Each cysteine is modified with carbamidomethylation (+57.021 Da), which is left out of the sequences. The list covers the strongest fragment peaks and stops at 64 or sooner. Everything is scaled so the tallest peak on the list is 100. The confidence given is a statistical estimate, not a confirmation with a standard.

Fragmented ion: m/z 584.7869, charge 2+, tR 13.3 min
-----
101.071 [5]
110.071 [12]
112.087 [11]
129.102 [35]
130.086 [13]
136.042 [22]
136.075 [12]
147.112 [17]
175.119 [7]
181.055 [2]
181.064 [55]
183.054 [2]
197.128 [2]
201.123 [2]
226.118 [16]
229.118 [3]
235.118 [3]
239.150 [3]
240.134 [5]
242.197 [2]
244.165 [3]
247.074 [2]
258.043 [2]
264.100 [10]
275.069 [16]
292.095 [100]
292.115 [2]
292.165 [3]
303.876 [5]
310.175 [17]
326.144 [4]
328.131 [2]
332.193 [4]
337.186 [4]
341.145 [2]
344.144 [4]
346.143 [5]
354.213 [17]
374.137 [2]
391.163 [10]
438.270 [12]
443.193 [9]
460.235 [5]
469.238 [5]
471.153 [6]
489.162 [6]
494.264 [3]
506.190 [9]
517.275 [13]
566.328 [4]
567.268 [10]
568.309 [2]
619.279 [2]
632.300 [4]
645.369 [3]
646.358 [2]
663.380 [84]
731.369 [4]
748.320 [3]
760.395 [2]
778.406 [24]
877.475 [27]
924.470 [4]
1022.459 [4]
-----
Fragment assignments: 147.112 -> y1 +K | 310.175 -> y2 +Y | 438.270 -> y3 +K | 566.328 -> y4 +Q | 663.380 -> y5 +P | 332.193 -> y5^2 | 778.406 -> y6 +D | 877.475 -> y7 +V | 292.095 -> b2 +M(+31.99)Q | 391.163 -> b3 +V | 506.190 -> b4 +D | 1022.459 -> b8 | 129.102 -> y1-H2O | 130.086 -> y1-NH3 | 292.165 -> y2-H2O | 646.358 -> y5-NH3 | 760.395 -> y6-H2O | 494.264 -> y8-H2O^2 | 275.069 -> b2-NH3 | 374.137 -> b3-NH3 | 489.162 -> b4-NH3 | 136.042 -> a1 | 264.100 -> a2 | 226.118 -> PQ internal | 341.145 -> DPQ internal | 354.213 -> PQK internal | 469.238 -> DPQK internal | 517.275 -> PQKY internal | 101.071 -> imm Q | 136.075 -> imm Y
Best match: M(+31.99)QVDPQKYK (confidence 90%)
Elemental formula: C50H81N13O17S
Intensity explained: 72%
Cleavages seen: 7 of 8
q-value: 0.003
Protein: Solute carrier family 25 member 3 (SLC25A3, Q00325)

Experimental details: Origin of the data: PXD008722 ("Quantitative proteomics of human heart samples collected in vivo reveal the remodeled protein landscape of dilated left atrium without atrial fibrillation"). Organism(s): Homo sapiens. Experimental condition: material: right atrium biopsy; clinical group: mitral valve regurgitation; fraction: 3. Protein cleavage by trypsin. The instrument in this experiment was Q Exactive; ions were fragmented by HCD.